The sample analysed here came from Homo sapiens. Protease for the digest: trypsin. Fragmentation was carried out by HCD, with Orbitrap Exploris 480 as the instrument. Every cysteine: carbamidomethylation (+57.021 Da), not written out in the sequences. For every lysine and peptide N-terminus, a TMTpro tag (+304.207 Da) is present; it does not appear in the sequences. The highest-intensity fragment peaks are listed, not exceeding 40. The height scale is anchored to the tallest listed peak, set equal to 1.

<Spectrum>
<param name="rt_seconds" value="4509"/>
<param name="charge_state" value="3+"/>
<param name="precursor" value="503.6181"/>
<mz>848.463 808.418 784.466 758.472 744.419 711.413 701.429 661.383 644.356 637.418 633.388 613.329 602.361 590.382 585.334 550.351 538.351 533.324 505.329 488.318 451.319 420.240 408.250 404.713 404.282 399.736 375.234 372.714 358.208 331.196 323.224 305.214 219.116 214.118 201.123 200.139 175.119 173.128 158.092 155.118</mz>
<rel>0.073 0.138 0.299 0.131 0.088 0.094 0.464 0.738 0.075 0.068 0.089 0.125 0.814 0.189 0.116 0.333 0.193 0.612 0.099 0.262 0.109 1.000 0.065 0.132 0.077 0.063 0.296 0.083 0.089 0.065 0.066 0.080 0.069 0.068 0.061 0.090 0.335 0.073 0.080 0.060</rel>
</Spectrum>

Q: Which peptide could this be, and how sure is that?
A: DLQM(+15.99)VNISLR - 0.99

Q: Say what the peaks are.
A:
| m/z | ion |
|---|---|
| 158.092 | y1-NH3 |
| 173.128 | internal IS-CO |
| 175.119 | y1 |
| 201.123 | internal IS |
| 214.118 | internal VN |
| 305.214 | cleaved tag |
| 358.208 | y3-NH3 |
| 375.234 | y3 |
| 420.240 | b1 |
| 488.318 | y4 |
| 505.329 | a2 |
| 533.324 | b2 |
| 585.334 | y5-NH3 |
| 602.361 | y5 |
| 633.388 | a3 |
| 644.356 | b3-NH3 |
| 661.383 | b3 |
| 701.429 | y6 |
| 744.419 | b4-CH4SO |
| 784.466 | y7-CH4SO |
| 808.418 | b4 |
| 848.463 | y7 |

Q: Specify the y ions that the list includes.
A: y1, y3, y4, y5, y6 and y7.